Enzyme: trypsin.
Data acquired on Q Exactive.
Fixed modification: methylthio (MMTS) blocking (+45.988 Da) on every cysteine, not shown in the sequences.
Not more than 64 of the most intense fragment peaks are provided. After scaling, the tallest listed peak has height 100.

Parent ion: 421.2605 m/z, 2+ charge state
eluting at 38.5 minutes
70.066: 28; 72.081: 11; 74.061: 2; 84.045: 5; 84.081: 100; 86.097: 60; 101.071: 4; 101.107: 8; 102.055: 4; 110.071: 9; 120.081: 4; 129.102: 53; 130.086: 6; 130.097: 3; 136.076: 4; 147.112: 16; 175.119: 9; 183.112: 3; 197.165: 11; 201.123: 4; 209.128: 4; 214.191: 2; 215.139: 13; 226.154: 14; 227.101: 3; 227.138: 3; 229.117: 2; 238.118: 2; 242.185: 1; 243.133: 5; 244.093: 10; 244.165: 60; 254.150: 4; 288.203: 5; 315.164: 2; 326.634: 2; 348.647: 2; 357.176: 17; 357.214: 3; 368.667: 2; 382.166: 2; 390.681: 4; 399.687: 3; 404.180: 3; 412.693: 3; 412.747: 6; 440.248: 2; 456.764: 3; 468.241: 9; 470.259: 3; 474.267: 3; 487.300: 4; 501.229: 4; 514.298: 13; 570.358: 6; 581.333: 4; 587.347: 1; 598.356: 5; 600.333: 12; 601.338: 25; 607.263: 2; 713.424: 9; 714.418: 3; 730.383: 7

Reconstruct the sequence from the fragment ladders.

A precursor at m/z 421.2605 with charge 2+ means a neutral mass of 840.506 Da.

y series, C-terminal residue first, counted from water plus a proton (19.018):
y1 147.112: +128.094 = K
y2 244.165: +97.053 = P
y? 600.333: +356.168 = a stretch of undetermined residues
y? 713.424: +113.091 = L/I
What remains between the final y ion and the whole peptide (MH+)? 128.09 = K

Start at 1.007 (a proton) and follow the b series from the N-terminus:
b2 242.185: +241.178 = a gap that could be K + L/I
b3 357.214: +115.029 = D
b5 598.356: +241.142 = a gap that could be L/I + Q
MH+ less water exceeds the last b ion by 225.15, corresponding to a gap that could be K + P

Reading, N- to C-terminus: KLD[241.142 Da]PK (unresolved stretches are given as masses). Each L may be isoleucine.

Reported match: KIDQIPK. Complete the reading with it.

241.142 Da is QI, whose residues add up to 241.143.
Calculated mass 840.507 Da; observed 840.506 Da.

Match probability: 99%
Interpreted peaks: imm(P) at 70.066 | imm(Q-NH3) at 84.045 | imm(K-NH3) at 84.081 | imm(L/I) at 86.097 | imm(Q) at 101.071 | a1 at 101.107 | y1-H2O at 129.102 | y1-NH3 at 130.086 | y1 at 147.112 | a2 at 214.191 | y2-H2O at 226.154 | y2-NH3 at 227.138 | b2 at 242.185 | y2 at 244.165 | internal IDQ at 357.176 | b3 at 357.214 | prec-NH3++ at 412.747 | b4-NH3 at 468.241 | internal IDQI at 470.259 | a5 at 570.358 | b5-NH3 at 581.333 | b5 at 598.356 | y5 at 600.333 | y6 at 713.424